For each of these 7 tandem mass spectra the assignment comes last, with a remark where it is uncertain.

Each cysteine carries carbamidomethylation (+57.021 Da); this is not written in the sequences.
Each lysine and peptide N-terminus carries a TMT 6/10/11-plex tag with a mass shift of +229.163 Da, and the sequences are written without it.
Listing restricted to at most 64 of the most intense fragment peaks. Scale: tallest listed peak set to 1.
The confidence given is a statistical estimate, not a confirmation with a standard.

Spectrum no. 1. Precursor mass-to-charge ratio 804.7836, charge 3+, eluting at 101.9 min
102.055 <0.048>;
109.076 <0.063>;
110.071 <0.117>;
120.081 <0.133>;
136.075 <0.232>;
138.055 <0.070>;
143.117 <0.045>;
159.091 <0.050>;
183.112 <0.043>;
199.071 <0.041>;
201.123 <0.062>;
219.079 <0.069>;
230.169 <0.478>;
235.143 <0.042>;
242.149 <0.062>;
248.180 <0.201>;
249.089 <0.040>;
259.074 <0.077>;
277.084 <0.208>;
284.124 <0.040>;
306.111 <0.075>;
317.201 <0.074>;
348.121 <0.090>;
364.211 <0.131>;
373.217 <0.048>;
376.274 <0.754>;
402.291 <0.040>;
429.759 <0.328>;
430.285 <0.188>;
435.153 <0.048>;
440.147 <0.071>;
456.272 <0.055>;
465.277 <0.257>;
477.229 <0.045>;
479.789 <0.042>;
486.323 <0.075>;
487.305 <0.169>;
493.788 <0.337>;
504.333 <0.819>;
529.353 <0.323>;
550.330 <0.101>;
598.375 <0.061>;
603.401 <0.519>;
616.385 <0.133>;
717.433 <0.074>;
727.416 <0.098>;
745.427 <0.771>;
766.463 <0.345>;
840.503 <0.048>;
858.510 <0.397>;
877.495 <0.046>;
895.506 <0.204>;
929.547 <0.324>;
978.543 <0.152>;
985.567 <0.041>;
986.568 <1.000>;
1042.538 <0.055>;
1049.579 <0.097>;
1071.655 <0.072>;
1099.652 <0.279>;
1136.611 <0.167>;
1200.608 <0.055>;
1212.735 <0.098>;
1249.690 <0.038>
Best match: SIVSELAGLLSAM(ox)EYVQK
Reliability: 99%
Precursor error: -4.0 ppm
Explained intensity: 81%
Backbone bonds with an ion: 16 of 17
Species: Mus musculus
Neutral mass: 2411.329 Da
Ions assigned:
102.055 <0.048> [immonium E];
109.076 <0.063> [?];
110.071 <0.117> [?];
120.081 <0.133> [?];
136.075 <0.232> [immonium Y];
138.055 <0.070> [?];
143.117 <0.045> [?];
159.091 <0.050> [?];
183.112 <0.043> [int(LS-H2O)];
199.071 <0.041> [?];
201.123 <0.062> [int(LS)];
219.079 <0.069> [int(AM(ox))];
230.169 <0.478> [intact tag];
235.143 <0.042> [?];
242.149 <0.062> [int(LAG)];
248.180 <0.201> [?];
249.089 <0.040> [int(M(ox)E-CO)];
259.074 <0.077> [int(M(ox)E-H2O)];
277.084 <0.208> [int(M(ox)E)];
284.124 <0.040> [?];
306.111 <0.075> [int(SAM(ox))];
317.201 <0.074> [b1];
348.121 <0.090> [int(AM(ox)E)];
364.211 <0.131> [?];
373.217 <0.048> [?];
376.274 <0.754> [y1];
402.291 <0.040> [a2];
429.759 <0.328> [?];
430.285 <0.188> [b2];
435.153 <0.048> [int(SAM(ox)E)];
440.147 <0.071> [int(M(ox)EY)];
456.272 <0.055> [?];
465.277 <0.257> [?];
477.229 <0.045> [?];
479.789 <0.042> [?];
486.323 <0.075> [y2-H2O];
487.305 <0.169> [y2-NH3];
493.788 <0.337> [?];
504.333 <0.819> [y2];
529.353 <0.323> [b3];
550.330 <0.101> [?];
598.375 <0.061> [b4-H2O];
603.401 <0.519> [y3];
616.385 <0.133> [b4];
717.433 <0.074> [a5];
727.416 <0.098> [b5-H2O];
745.427 <0.771> [b5];
766.463 <0.345> [y4];
840.503 <0.048> [b6-H2O];
858.510 <0.397> [b6];
877.495 <0.046> [y5-H2O];
895.506 <0.204> [y5];
929.547 <0.324> [b7];
978.543 <0.152> [y6-CH4SO];
985.567 <0.041> [?];
986.568 <1.000> [b8];
1042.538 <0.055> [y6];
1049.579 <0.097> [y7-CH4SO];
1071.655 <0.072> [a9];
1099.652 <0.279> [b9];
1136.611 <0.167> [y8-CH4SO];
1200.608 <0.055> [y8];
1212.735 <0.098> [b10];
1249.690 <0.038> [y9-CH4SO]

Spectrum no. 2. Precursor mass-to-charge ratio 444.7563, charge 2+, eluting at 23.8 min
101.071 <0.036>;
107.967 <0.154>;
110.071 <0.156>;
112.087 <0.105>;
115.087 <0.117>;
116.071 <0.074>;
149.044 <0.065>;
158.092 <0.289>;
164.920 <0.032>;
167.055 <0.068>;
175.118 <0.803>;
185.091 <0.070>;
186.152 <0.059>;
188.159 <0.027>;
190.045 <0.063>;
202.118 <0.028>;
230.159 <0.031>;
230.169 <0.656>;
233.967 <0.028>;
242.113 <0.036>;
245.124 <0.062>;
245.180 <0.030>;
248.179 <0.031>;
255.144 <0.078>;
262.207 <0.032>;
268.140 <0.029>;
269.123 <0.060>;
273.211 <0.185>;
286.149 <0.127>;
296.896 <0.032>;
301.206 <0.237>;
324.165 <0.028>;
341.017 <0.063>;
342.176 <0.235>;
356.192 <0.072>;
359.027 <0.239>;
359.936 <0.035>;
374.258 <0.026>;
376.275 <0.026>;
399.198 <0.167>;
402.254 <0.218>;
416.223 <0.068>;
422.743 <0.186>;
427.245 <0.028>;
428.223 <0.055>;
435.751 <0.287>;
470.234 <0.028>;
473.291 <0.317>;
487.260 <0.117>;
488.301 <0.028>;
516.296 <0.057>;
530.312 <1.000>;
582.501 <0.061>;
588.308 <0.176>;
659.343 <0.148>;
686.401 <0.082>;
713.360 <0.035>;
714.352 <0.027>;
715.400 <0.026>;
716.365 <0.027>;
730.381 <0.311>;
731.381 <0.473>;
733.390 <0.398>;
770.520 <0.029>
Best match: ATAGPSR
Reliability: 95%
Precursor error: -5.3 ppm
Explained intensity: 57%
Backbone bonds with an ion: 5 of 6
Species: Mus musculus
Neutral mass: 887.498 Da
Ions assigned:
101.071 <0.036> [?];
107.967 <0.154> [?];
110.071 <0.156> [?];
112.087 <0.105> [immonium R-NH3];
115.087 <0.117> [?];
116.071 <0.074> [?];
149.044 <0.065> [?];
158.092 <0.289> [y1-NH3];
164.920 <0.032> [?];
167.055 <0.068> [?];
175.118 <0.803> [y1];
185.091 <0.070> [int(PS)];
186.152 <0.059> [?];
188.159 <0.027> [?];
190.045 <0.063> [?];
202.118 <0.028> [?];
230.159 <0.031> [?];
230.169 <0.656> [intact tag];
233.967 <0.028> [?];
242.113 <0.036> [int(GPS)];
245.124 <0.062> [y2-NH3];
245.180 <0.030> [?];
248.179 <0.031> [?];
255.144 <0.078> [?];
262.207 <0.032> [?];
268.140 <0.029> [?];
269.123 <0.060> [?];
273.211 <0.185> [a1];
286.149 <0.127> [?];
296.896 <0.032> [?];
301.206 <0.237> [b1];
324.165 <0.028> [?];
341.017 <0.063> [?];
342.176 <0.235> [y3-NH3];
356.192 <0.072> [?];
359.027 <0.239> [?];
359.936 <0.035> [?];
374.258 <0.026> [a2];
376.275 <0.026> [?];
399.198 <0.167> [y4-NH3];
402.254 <0.218> [b2];
416.223 <0.068> [y4];
422.743 <0.186> [?];
427.245 <0.028> [?];
428.223 <0.055> [?];
435.751 <0.287> [parent-H2O++];
470.234 <0.028> [y5-NH3];
473.291 <0.317> [b3];
487.260 <0.117> [y5];
488.301 <0.028> [?];
516.296 <0.057> [?];
530.312 <1.000> [b4];
582.501 <0.061> [?];
588.308 <0.176> [y6];
659.343 <0.148> [?];
686.401 <0.082> [?];
713.360 <0.035> [?];
714.352 <0.027> [?];
715.400 <0.026> [?];
716.365 <0.027> [?];
730.381 <0.311> [?];
731.381 <0.473> [?];
733.390 <0.398> [?];
770.520 <0.029> [?]

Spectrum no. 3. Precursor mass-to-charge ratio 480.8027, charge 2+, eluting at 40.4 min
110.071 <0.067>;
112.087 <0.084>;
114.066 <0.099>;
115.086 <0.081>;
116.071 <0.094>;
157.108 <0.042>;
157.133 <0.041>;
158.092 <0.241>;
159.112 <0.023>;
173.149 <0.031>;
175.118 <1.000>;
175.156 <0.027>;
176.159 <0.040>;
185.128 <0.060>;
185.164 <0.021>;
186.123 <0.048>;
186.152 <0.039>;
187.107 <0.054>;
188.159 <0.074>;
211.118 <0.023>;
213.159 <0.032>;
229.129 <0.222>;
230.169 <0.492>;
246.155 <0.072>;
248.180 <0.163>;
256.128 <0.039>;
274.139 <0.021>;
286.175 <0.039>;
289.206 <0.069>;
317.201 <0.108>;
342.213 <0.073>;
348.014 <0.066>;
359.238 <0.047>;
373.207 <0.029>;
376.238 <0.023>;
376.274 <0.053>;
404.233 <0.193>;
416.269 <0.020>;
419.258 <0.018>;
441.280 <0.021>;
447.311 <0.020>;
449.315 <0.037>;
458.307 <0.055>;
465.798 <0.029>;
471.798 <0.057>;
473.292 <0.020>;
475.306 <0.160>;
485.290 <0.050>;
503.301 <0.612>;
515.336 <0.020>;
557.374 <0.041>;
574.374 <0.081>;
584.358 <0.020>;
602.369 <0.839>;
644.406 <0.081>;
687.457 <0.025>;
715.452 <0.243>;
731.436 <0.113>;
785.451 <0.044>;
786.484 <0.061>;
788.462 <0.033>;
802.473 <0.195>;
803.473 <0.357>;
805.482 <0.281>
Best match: SSVVIAR
Reliability: 99%
Precursor error: -6.1 ppm
Explained intensity: 71%
Backbone bonds with an ion: 6 of 6
Species: Mus musculus
Neutral mass: 959.591 Da
Ions assigned:
110.071 <0.067> [?];
112.087 <0.084> [immonium R-NH3];
114.066 <0.099> [?];
115.086 <0.081> [?];
116.071 <0.094> [?];
157.108 <0.042> [y1-H2O];
157.133 <0.041> [int(IA-CO)];
158.092 <0.241> [y1-NH3];
159.112 <0.023> [int(SV-CO)];
173.149 <0.031> [?];
175.118 <1.000> [y1];
175.156 <0.027> [?];
176.159 <0.040> [?];
185.128 <0.060> [int(IA)];
185.164 <0.021> [int(VI-CO)];
186.123 <0.048> [?];
186.152 <0.039> [?];
187.107 <0.054> [int(SV)];
188.159 <0.074> [?];
211.118 <0.023> [?];
213.159 <0.032> [int(VI)];
229.129 <0.222> [y2-NH3];
230.169 <0.492> [intact tag];
246.155 <0.072> [y2];
248.180 <0.163> [?];
256.128 <0.039> [?];
274.139 <0.021> [?];
286.175 <0.039> [int(SVV)];
289.206 <0.069> [a1];
317.201 <0.108> [b1];
342.213 <0.073> [y3-NH3];
348.014 <0.066> [?];
359.238 <0.047> [y3];
373.207 <0.029> [?];
376.238 <0.023> [a2];
376.274 <0.053> [?];
404.233 <0.193> [b2];
416.269 <0.020> [?];
419.258 <0.018> [?];
441.280 <0.021> [y4-NH3];
447.311 <0.020> [?];
449.315 <0.037> [?];
458.307 <0.055> [y4];
465.798 <0.029> [?];
471.798 <0.057> [parent-H2O++];
473.292 <0.020> [?];
475.306 <0.160> [a3];
485.290 <0.050> [b3-H2O];
503.301 <0.612> [b3];
515.336 <0.020> [?];
557.374 <0.041> [y5];
574.374 <0.081> [a4];
584.358 <0.020> [b4-H2O];
602.369 <0.839> [b4];
644.406 <0.081> [y6];
687.457 <0.025> [a5];
715.452 <0.243> [b5];
731.436 <0.113> [?];
785.451 <0.044> [?];
786.484 <0.061> [b6];
788.462 <0.033> [?];
802.473 <0.195> [?];
803.473 <0.357> [?];
805.482 <0.281> [?]

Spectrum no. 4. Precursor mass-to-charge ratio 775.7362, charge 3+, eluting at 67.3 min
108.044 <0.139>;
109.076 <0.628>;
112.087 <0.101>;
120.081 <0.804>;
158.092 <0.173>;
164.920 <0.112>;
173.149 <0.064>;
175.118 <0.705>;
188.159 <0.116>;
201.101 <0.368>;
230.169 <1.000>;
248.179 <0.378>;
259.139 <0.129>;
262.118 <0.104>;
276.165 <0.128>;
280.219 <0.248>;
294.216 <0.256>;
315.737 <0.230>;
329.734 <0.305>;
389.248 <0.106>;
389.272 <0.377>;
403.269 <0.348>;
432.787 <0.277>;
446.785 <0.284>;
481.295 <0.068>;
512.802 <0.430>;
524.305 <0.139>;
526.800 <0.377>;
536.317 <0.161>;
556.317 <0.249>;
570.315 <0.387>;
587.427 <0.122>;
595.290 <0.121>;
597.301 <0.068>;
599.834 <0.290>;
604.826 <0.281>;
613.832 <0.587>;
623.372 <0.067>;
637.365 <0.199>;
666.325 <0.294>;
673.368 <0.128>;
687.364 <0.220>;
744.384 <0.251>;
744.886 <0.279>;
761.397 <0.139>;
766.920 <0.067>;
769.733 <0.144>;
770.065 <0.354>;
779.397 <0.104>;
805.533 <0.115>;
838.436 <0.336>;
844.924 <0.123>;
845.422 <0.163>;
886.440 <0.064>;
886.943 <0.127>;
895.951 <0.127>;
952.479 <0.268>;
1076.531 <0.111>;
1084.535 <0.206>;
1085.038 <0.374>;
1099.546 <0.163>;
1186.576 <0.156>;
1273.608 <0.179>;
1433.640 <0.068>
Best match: KAFSCSSFNSNTFLTR
Reliability: 99%
Precursor error: -5.2 ppm
Explained intensity: 62%
Backbone bonds with an ion: 14 of 15
Species: Mus musculus
Neutral mass: 2324.187 Da
Ions assigned:
108.044 <0.139> [?];
109.076 <0.628> [?];
112.087 <0.101> [immonium R-NH3];
120.081 <0.804> [immonium F];
158.092 <0.173> [y1-NH3];
164.920 <0.112> [?];
173.149 <0.064> [?];
175.118 <0.705> [y1];
188.159 <0.116> [?];
201.101 <0.368> [?];
230.169 <1.000> [intact tag];
248.179 <0.378> [?];
259.139 <0.129> [y2-NH3];
262.118 <0.104> [int(FN)];
276.165 <0.128> [y2];
280.219 <0.248> [?];
294.216 <0.256> [b1++];
315.737 <0.230> [?];
329.734 <0.305> [b2++];
389.248 <0.106> [y3];
389.272 <0.377> [?];
403.269 <0.348> [b3++];
432.787 <0.277> [?];
446.785 <0.284> [b4++];
481.295 <0.068> [?];
512.802 <0.430> [?];
524.305 <0.139> [?];
526.800 <0.377> [b5++];
536.317 <0.161> [y4];
556.317 <0.249> [?];
570.315 <0.387> [b6++];
587.427 <0.122> [b1];
595.290 <0.121> [?];
597.301 <0.068> [?];
599.834 <0.290> [?];
604.826 <0.281> [b7-H2O++];
613.832 <0.587> [b7++];
623.372 <0.067> [?];
637.365 <0.199> [y5];
666.325 <0.294> [?];
673.368 <0.128> [?];
687.364 <0.220> [b8++];
744.384 <0.251> [b9++];
744.886 <0.279> [b9++ isotope];
761.397 <0.139> [?];
766.920 <0.067> [?];
769.733 <0.144> [parent-H2O+++];
770.065 <0.354> [parent-NH3+++];
779.397 <0.104> [?];
805.533 <0.115> [b3];
838.436 <0.336> [y7];
844.924 <0.123> [b11++];
845.422 <0.163> [b11++ isotope];
886.440 <0.064> [b12-H2O++];
886.943 <0.127> [b12-H2O++ isotope];
895.951 <0.127> [?];
952.479 <0.268> [y8];
1076.531 <0.111> [?];
1084.535 <0.206> [?];
1085.038 <0.374> [?];
1099.546 <0.163> [y9];
1186.576 <0.156> [y10];
1273.608 <0.179> [y11];
1433.640 <0.068> [y12]

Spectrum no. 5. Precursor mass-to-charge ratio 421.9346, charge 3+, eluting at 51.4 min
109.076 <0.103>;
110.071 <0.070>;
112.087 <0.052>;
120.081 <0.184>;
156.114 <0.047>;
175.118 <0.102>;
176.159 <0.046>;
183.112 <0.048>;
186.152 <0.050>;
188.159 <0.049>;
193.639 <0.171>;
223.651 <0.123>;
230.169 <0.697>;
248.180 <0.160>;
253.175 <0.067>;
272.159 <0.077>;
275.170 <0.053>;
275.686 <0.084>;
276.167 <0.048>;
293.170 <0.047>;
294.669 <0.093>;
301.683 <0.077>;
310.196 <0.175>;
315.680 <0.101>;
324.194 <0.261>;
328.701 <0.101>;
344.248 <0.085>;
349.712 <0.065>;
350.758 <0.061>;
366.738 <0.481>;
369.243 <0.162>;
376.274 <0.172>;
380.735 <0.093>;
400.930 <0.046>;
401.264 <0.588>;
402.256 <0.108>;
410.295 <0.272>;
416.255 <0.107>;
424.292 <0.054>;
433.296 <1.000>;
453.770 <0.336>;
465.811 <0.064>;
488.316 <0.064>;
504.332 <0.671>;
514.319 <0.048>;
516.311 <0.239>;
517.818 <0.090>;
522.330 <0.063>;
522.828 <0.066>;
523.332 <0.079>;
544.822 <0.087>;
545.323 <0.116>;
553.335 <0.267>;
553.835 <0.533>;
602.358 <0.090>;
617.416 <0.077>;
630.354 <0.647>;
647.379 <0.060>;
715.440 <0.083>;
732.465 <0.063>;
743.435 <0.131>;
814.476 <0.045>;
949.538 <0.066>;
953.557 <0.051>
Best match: RFGGGALK
Reliability: 55%
Neutral mass: 1262.782 Da
Ions assigned:
109.076 <0.103> [?];
110.071 <0.070> [?];
112.087 <0.052> [immonium R-NH3];
120.081 <0.184> [immonium F];
156.114 <0.047> [?];
175.118 <0.102> [?];
176.159 <0.046> [?];
183.112 <0.048> [?];
186.152 <0.050> [?];
188.159 <0.049> [?];
193.639 <0.171> [b1++];
223.651 <0.123> [?];
230.169 <0.697> [intact tag];
248.180 <0.160> [?];
253.175 <0.067> [?];
272.159 <0.077> [?];
275.170 <0.053> [?];
275.686 <0.084> [?];
276.167 <0.048> [?];
293.170 <0.047> [?];
294.669 <0.093> [?];
301.683 <0.077> [?];
310.196 <0.175> [?];
315.680 <0.101> [b4-NH3++];
324.194 <0.261> [b4++];
328.701 <0.101> [?];
344.248 <0.085> [?];
349.712 <0.065> [?];
350.758 <0.061> [?];
366.738 <0.481> [?];
369.243 <0.162> [?];
376.274 <0.172> [y1];
380.735 <0.093> [?];
400.930 <0.046> [?];
401.264 <0.588> [?];
402.256 <0.108> [?];
410.295 <0.272> [?];
416.255 <0.107> [parent-NH3+++];
424.292 <0.054> [?];
433.296 <1.000> [?];
453.770 <0.336> [?];
465.811 <0.064> [?];
488.316 <0.064> [?];
504.332 <0.671> [?];
514.319 <0.048> [?];
516.311 <0.239> [b2-NH3];
517.818 <0.090> [?];
522.330 <0.063> [?];
522.828 <0.066> [?];
523.332 <0.079> [?];
544.822 <0.087> [?];
545.323 <0.116> [?];
553.335 <0.267> [?];
553.835 <0.533> [?];
602.358 <0.090> [?];
617.416 <0.077> [y4];
630.354 <0.647> [b4-NH3];
647.379 <0.060> [b4];
715.440 <0.083> [?];
732.465 <0.063> [?];
743.435 <0.131> [?];
814.476 <0.045> [?];
949.538 <0.066> [?];
953.557 <0.051> [?]

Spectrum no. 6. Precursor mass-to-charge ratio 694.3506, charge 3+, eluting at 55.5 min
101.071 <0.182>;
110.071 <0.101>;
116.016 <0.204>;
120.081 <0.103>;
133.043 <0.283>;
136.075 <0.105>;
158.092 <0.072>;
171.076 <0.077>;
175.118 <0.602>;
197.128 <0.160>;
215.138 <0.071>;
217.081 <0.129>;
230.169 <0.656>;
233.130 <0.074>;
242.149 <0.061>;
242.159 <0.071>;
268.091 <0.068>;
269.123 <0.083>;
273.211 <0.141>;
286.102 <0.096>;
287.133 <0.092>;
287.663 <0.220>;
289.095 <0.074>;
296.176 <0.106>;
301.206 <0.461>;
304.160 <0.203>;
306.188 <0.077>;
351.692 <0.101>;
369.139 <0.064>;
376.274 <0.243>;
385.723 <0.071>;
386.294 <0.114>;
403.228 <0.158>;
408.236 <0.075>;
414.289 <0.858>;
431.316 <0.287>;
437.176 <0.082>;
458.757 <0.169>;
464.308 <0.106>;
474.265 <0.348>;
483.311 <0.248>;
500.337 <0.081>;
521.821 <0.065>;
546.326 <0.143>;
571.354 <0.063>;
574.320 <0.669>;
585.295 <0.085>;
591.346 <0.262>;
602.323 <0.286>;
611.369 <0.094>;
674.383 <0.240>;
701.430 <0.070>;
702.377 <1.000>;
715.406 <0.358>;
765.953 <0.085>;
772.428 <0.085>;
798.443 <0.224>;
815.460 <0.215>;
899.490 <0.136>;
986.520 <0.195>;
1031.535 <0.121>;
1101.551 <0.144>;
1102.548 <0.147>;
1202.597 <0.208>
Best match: ALCQITDSTM(ox)LQAVER
Reliability: 90%
Precursor error: -9.4 ppm
Explained intensity: 71%
Backbone bonds with an ion: 12 of 15
Species: Mus musculus
Neutral mass: 2080.030 Da
Ions assigned:
101.071 <0.182> [immonium Q];
110.071 <0.101> [?];
116.016 <0.204> [?];
120.081 <0.103> [?];
133.043 <0.283> [immonium C(cam)];
136.075 <0.105> [?];
158.092 <0.072> [y1-NH3];
171.076 <0.077> [?];
175.118 <0.602> [y1];
197.128 <0.160> [int(IT-H2O)];
215.138 <0.071> [int(IT)];
217.081 <0.129> [int(TD)];
230.169 <0.656> [intact tag];
233.130 <0.074> [?];
242.149 <0.061> [int(QI)];
242.159 <0.071> [?];
268.091 <0.068> [?];
269.123 <0.083> [?];
273.211 <0.141> [a1];
286.102 <0.096> [?];
287.133 <0.092> [y2-NH3];
287.663 <0.220> [?];
289.095 <0.074> [int(CQ)];
296.176 <0.106> [?];
301.206 <0.461> [b1];
304.160 <0.203> [y2];
306.188 <0.077> [?];
351.692 <0.101> [?];
369.139 <0.064> [?];
376.274 <0.243> [?];
385.723 <0.071> [?];
386.294 <0.114> [a2];
403.228 <0.158> [y3];
408.236 <0.075> [?];
414.289 <0.858> [b2];
431.316 <0.287> [?];
437.176 <0.082> [?];
458.757 <0.169> [?];
464.308 <0.106> [?];
474.265 <0.348> [y4];
483.311 <0.248> [?];
500.337 <0.081> [?];
521.821 <0.065> [?];
546.326 <0.143> [a3];
571.354 <0.063> [?];
574.320 <0.669> [b3];
585.295 <0.085> [y5-NH3];
591.346 <0.262> [?];
602.323 <0.286> [y5];
611.369 <0.094> [?];
674.383 <0.240> [a4];
701.430 <0.070> [?];
702.377 <1.000> [b4];
715.406 <0.358> [y6];
765.953 <0.085> [?];
772.428 <0.085> [?];
798.443 <0.224> [y7-CH4SO];
815.460 <0.215> [b5];
899.490 <0.136> [b6-NH3];
986.520 <0.195> [y9-CH4SO];
1031.535 <0.121> [b7];
1101.551 <0.144> [y10-CH4SO];
1102.548 <0.147> [y10-CH4SO isotope];
1202.597 <0.208> [b9-NH3]

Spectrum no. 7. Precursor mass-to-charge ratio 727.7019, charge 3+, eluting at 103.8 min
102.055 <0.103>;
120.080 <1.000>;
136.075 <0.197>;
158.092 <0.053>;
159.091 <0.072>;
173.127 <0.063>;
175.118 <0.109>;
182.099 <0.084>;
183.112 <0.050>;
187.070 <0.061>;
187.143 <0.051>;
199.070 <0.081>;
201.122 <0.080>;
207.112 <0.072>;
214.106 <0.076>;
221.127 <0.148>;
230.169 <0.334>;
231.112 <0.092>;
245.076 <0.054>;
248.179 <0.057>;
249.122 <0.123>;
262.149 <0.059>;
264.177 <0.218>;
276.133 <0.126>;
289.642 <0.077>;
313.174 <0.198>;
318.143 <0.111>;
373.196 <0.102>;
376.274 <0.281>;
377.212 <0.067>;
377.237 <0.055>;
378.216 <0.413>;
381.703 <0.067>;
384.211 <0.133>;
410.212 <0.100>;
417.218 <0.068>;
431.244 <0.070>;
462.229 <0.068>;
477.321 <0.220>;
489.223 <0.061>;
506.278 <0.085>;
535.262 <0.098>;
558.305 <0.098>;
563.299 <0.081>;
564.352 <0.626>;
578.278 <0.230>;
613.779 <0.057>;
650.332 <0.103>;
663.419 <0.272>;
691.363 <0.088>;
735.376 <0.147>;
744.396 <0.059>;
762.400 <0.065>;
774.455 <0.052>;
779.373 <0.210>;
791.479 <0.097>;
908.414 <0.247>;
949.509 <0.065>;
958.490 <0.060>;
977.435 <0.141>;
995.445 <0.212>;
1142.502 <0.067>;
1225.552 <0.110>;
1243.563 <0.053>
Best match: FEGSEESFTFQVSTK
Reliability: 90%
Precursor error: -9.4 ppm
Explained intensity: 56%
Backbone bonds with an ion: 13 of 14
Neutral mass: 2180.084 Da
Ions assigned:
102.055 <0.103> [immonium E];
120.080 <1.000> [immonium F];
136.075 <0.197> [?];
158.092 <0.053> [?];
159.091 <0.072> [?];
173.127 <0.063> [?];
175.118 <0.109> [?];
182.099 <0.084> [?];
183.112 <0.050> [?];
187.070 <0.061> [int(EG)];
187.143 <0.051> [?];
199.070 <0.081> [?];
201.122 <0.080> [?];
207.112 <0.072> [?];
214.106 <0.076> [?];
221.127 <0.148> [int(FT-CO)];
230.169 <0.334> [intact tag];
231.112 <0.092> [int(FT-H2O)];
245.076 <0.054> [?];
248.179 <0.057> [?];
249.122 <0.123> [int(FT)];
262.149 <0.059> [?];
264.177 <0.218> [?];
276.133 <0.126> [int(FQ)];
289.642 <0.077> [?];
313.174 <0.198> [?];
318.143 <0.111> [?];
373.196 <0.102> [?];
376.274 <0.281> [y1];
377.212 <0.067> [?];
377.237 <0.055> [b1];
378.216 <0.413> [?];
381.703 <0.067> [?];
384.211 <0.133> [?];
410.212 <0.100> [?];
417.218 <0.068> [?];
431.244 <0.070> [?];
462.229 <0.068> [int(FQVS)];
477.321 <0.220> [y2];
489.223 <0.061> [?];
506.278 <0.085> [b2];
535.262 <0.098> [?];
558.305 <0.098> [?];
563.299 <0.081> [b3];
564.352 <0.626> [y3];
578.278 <0.230> [?];
613.779 <0.057> [?];
650.332 <0.103> [b4];
663.419 <0.272> [y4];
691.363 <0.088> [?];
735.376 <0.147> [?];
744.396 <0.059> [?];
762.400 <0.065> [?];
774.455 <0.052> [y5-NH3];
779.373 <0.210> [b5];
791.479 <0.097> [y5];
908.414 <0.247> [b6];
949.509 <0.065> [?];
958.490 <0.060> [?];
977.435 <0.141> [b7-H2O];
995.445 <0.212> [b7];
1142.502 <0.067> [?];
1225.552 <0.110> [b9-H2O];
1243.563 <0.053> [b9]

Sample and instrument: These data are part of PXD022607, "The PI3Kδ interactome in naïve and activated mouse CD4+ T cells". The sample derives from Mus musculus. Experimental condition: material: CD4+ T cell blasts; extract: streptavidin affinity purification; mixed: p110δ-AviTag vs control pull-down, unstimulated vs TCR-stimulated. Proteolytic enzyme: trypsin. Fragmentation: HCD; instrument: Q Exactive Plus.